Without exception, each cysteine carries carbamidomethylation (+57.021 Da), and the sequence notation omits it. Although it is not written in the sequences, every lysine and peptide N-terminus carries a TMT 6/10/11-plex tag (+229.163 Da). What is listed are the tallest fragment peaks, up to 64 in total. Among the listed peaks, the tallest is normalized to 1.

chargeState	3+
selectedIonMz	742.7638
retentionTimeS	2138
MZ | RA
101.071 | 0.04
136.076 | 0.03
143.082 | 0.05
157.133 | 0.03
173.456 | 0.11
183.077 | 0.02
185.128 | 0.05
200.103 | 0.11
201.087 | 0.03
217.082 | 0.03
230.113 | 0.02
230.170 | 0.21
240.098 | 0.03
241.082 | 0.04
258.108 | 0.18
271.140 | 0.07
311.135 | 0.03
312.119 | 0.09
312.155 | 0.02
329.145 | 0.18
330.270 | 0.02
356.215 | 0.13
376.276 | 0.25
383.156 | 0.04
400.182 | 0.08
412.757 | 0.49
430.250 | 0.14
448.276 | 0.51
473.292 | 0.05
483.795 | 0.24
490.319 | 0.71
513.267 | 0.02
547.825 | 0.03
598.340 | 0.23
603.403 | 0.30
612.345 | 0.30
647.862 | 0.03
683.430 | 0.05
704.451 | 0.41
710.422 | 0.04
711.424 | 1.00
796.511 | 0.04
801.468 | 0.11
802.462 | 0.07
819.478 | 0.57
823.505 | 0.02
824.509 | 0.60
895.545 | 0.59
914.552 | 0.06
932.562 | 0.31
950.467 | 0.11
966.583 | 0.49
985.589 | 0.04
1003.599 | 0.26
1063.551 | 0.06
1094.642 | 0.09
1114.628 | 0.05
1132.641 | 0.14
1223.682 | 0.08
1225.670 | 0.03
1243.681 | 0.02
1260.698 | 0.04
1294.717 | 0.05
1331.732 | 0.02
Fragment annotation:
mz,ion
101.071,immonium Q
143.082,int(AA)
157.133,int(AL-CO)
183.077,int(EA-H2O)
185.128,int(AL)
200.103,int(AQ)
201.087,int(EA)
217.082,int(DT)
230.113,int(QE-CO)
230.170,cleaved tag
240.098,int(QE-H2O)
258.108,int(QE)
271.140,int(AAQ)
311.135,int(AQE-H2O)
329.145,int(AQE)
376.276,y1
400.182,int(AAQE)
430.250,b2
473.292,y2-NH3
490.319,y2
598.340,b4
603.403,y3
683.430,a5
704.451,y4
711.424,b5
796.511,a6
801.468,y5-H2O
819.478,y5
824.509,b6
895.545,b7
914.552,y6-H2O
932.562,y6
966.583,b8
985.589,y7-H2O
1003.599,y7
1094.642,b9
1114.628,y8-H2O
1132.641,y8
1223.682,b10
1243.681,y9-NH3
1260.698,y9
1294.717,b11
1331.732,y10
Potential peptides:
1. AEPALLAAQEALDTLNK (confident)
Modified residues: only the fixed ones | Formula: C93[13C]8H170N22[15N]2O31 | Explained intensity: 76% | Bonds covered: 14 of 16 | Taxon: Homo sapiens | Order not shown by the fragments: A1-E2, P3-A4

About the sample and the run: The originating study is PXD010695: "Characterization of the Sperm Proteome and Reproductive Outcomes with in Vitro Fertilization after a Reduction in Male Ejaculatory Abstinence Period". The sample was sourced from Homo sapiens. Digestion of the proteins employed trypsin. Precursors were fragmented using HCD; instrument: Orbitrap Fusion.